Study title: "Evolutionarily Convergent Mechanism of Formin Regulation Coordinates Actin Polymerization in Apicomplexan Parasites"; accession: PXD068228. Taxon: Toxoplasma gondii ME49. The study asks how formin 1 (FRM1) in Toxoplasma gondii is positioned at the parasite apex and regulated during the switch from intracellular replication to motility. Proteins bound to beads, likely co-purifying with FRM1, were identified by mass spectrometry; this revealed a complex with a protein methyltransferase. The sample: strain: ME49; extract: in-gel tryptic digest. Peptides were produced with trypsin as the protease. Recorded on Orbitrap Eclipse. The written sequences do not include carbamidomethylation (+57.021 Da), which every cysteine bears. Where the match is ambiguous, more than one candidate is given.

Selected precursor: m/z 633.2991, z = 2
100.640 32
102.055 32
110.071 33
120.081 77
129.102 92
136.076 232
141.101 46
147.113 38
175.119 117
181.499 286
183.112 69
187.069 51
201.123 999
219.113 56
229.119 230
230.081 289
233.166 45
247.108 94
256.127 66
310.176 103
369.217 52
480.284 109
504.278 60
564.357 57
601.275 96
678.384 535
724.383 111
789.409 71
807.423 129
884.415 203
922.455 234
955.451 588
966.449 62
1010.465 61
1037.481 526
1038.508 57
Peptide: DLDDEPTGLYK
How sure: confident
PTMs: none | Chemical formula: C55H84N12O22 | Calculated monoisotopic mass: 1264.5823 Da | Protein: ubiquitinyl hydrolase 1 (TGME49_213870, S8GRR9) | Position in protein: 1003-1013 | Precursor neutral mass: 1264.584 Da
Peak labels:
  147.11 y1
  310.18 y2
  480.28 y4
  678.38 y6
  807.42 y7
  922.46 y8
  1037.48 y9
  229.12 b2
  129.10 y1-H2O
  789.41 y7-H2O
  201.12 a2
  102.06 immonium E
  136.08 immonium Y